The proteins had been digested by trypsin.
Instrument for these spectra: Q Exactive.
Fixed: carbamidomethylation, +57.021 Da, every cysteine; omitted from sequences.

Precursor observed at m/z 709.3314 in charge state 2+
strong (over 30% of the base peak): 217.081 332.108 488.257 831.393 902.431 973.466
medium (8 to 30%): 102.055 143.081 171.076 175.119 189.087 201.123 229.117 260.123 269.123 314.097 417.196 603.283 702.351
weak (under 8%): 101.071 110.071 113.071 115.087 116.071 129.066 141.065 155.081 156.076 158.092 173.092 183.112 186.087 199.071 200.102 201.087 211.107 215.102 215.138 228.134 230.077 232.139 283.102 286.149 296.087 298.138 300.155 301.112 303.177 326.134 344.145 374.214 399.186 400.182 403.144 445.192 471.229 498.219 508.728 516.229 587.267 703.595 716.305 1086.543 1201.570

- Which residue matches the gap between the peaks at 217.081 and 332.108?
  The gap equals 115.027 and corresponds to aspartate (D), which has a residue mass of 115.027.

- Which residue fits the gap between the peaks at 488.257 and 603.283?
  The spacing of 115.026 matches aspartate (D), whose residue mass is 115.027.

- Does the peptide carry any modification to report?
  No, there is none to report.

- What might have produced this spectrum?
  TDDIAAEVDNAQR
Assignment confidence: 99%

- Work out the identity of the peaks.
  * 101.071 = imm(Q)
* 102.055 = imm(E)
* 115.087 = int(AA-CO)
* 143.081 = int(AA)
* 158.092 = y1-NH3
* 173.092 = int(AE-CO)
* 175.119 = y1
* 186.087 = int(NA)
* 189.087 = a2
* 199.071 = b2-H2O
* 200.102 = int(AQ)
* 201.087 = int(AE)
* 201.123 = int(DI-CO)
* 215.102 = int(VD)
* 217.081 = b2
* 229.117 = int(DI)
* 230.077 = int(DN)
* 286.149 = y2-NH3
* 300.155 = int(DIA)
* 301.112 = int(DNA)
* 303.177 = y2
* 314.097 = b3-H2O
* 332.108 = b3
* 344.145 = int(DDI)
* 374.214 = y3
* 400.182 = int(VDNA)
* 417.196 = a4
* 445.192 = b4
* 471.229 = y4-NH3
* 488.257 = y4
* 498.219 = b5-H2O
* 516.229 = b5
* 587.267 = b6
* 603.283 = y5
* 702.351 = y6
* 716.305 = b7
* 831.393 = y7
* 902.431 = y8
* 973.466 = y9
* 1086.543 = y10
* 1201.570 = y11

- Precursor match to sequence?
  Error +0.1 ppm vs. calculated m/z 709.3313.